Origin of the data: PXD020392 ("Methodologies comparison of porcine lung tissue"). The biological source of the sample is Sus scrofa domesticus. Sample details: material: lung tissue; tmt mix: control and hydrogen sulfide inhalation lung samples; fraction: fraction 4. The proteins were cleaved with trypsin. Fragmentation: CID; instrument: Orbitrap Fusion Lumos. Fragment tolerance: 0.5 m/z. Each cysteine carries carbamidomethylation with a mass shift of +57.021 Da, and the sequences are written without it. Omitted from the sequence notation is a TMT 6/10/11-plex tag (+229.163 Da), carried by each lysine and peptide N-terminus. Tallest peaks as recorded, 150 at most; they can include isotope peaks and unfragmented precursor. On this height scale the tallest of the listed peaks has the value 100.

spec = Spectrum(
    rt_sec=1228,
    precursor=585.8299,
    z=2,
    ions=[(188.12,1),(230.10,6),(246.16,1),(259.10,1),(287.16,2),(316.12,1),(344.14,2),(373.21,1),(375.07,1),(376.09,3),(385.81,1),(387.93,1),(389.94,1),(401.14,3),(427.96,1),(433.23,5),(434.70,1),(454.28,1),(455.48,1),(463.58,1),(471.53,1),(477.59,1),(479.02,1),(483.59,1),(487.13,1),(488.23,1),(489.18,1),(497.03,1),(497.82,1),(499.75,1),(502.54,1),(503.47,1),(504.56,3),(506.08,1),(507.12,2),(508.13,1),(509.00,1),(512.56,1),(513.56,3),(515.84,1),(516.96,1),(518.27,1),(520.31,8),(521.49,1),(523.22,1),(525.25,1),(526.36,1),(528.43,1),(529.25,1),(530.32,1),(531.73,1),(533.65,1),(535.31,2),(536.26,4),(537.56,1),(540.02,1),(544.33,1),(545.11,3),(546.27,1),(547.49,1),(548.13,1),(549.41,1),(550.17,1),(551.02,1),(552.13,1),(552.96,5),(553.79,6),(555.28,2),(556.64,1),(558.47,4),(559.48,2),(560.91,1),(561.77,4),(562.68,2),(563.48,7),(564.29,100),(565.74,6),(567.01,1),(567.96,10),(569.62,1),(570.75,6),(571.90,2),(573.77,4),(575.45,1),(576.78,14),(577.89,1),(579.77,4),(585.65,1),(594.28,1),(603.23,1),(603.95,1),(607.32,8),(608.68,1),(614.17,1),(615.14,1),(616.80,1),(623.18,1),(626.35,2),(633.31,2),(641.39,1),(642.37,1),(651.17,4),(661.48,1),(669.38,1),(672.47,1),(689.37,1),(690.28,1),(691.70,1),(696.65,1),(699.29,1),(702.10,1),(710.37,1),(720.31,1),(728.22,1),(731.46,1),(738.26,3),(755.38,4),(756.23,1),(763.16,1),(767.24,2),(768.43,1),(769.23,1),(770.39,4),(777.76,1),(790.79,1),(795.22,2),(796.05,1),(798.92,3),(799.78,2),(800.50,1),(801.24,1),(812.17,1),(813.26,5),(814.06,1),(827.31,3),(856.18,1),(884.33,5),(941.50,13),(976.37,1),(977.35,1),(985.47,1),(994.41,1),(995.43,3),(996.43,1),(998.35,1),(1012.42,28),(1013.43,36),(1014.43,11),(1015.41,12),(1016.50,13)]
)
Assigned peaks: 376.09 [y_1], 433.23 [y_2], 520.31 [y_3], 607.32 [y_4], 770.39 [y_5], 827.31 [y_6], 884.33 [y_7], 344.14 [b_2], 401.14 [b_3], 564.29 [b_4], 651.17 [b_5], 738.26 [b_6], 795.22 [b_7], 536.26 [a_4], 576.78 [p-H2O^2], 521.49 [y_3 isotope], 796.05 [b_7 isotope]
ID: GGGYSSGK
Estimated probability: 99%
Modified residues: only the fixed ones | Error: +0.5 ppm | Intensity explained: 37% | Bond coverage: 7 of 7 | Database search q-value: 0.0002